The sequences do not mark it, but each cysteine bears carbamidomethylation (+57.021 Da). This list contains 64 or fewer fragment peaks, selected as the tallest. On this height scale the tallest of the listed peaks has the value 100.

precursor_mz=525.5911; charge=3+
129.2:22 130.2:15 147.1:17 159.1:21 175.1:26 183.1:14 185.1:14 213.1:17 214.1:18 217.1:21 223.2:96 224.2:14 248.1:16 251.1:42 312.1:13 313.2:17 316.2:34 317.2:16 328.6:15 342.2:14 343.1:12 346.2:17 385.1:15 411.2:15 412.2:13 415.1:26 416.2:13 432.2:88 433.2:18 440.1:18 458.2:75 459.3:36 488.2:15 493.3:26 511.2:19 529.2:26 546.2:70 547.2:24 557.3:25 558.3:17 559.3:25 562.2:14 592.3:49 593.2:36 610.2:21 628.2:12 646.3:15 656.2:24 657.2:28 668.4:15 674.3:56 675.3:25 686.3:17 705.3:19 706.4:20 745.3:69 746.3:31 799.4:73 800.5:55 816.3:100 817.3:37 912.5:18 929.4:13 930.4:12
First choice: GSSVSEVIAAQNPCR
Probability: 0.99
Runners-up: none found
Molecular formula: C63H107N21O24S | Bonds covered: 7 of 14 | Protein: OpcA protein (Tery_0685, Q118F2) | Residues: 125-139 | Organism: Trichodesmium erythraeum | Stretches of unproven order: G1-V7, P13-C14
Fragment ions: y1 (175.1), y3-NH3 (415.1), y3 (432.2), y3 isotope (433.2), b6-H2O or y4-NH3 (529.2), y4 (546.2), b7-H2O (628.2), b7 (646.3), y5-H2O (656.2), y5-NH3 (657.2), y5 (674.3), y5 isotope (675.3), y6 (745.3), y6 isotope (746.3), y7 (816.3), y7 isotope (817.3), y8 (929.4)

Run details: Source species: Trichodesmium erythraeum IMS101. Trichodesmium erythraeum IMS101 was grown under replete, iron-limited, phosphorus-limited and Fe/P co-limited conditions. Cell lines had been selected under 380 or 750 ppm CO2 for about 7 years. The study compares label-free proteomes across nutrient and CO2 treatments with three biological replicates each. Sample conditions: strain: IMS101. For digestion, trypsin was used. The data come from Orbitrap Fusion. Fragment m/z values are accurate only to about 0.5.